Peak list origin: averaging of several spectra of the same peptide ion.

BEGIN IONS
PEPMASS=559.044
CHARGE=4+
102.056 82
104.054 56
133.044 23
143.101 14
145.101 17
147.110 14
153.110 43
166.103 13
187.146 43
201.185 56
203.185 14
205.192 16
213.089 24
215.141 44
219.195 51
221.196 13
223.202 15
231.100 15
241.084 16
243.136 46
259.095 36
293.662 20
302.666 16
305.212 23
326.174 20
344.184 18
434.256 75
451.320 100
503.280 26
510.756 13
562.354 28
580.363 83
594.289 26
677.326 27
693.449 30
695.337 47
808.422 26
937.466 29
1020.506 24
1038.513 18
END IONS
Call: (+304.21)-EC(+57.02)TLETLEEMLEK(+304.21)
Certainty: almost certain
Molecular formula: C81[13C]14H161N21[15N]2O33S2 | Bonds covered: 9 of 12 | Species: Escherichia coli | Residues whose order the peaks leave open: L7-M10
Peaks accounted for: 102.056 (imm. E); 104.054 (imm. M); 133.044 (imm. C(cam)); 187.146 (internal-TL-CO); 213.089 (internal-ET-H2O); 215.141 (internal-TL); 231.100 (internal-ET); 241.084 (internal-EE-H2O); 243.136 (internal-LE); 259.095 (internal-EE); 305.212 (tag ion); 326.174 (internal-TLE-H2O); 344.184 (internal-TLE); 434.256 (b1); 451.320 (y1); 562.354 (y2-H2O); 580.363 (y2); 594.289 (b2); 677.326 (b3-H2O); 693.449 (y3); 695.337 (b3); 808.422 (b4); 937.466 (b5); 1020.506 (b6-H2O); 1038.513 (b6)

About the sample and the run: The material is from Escherichia coli. Fragmentation method: HCD.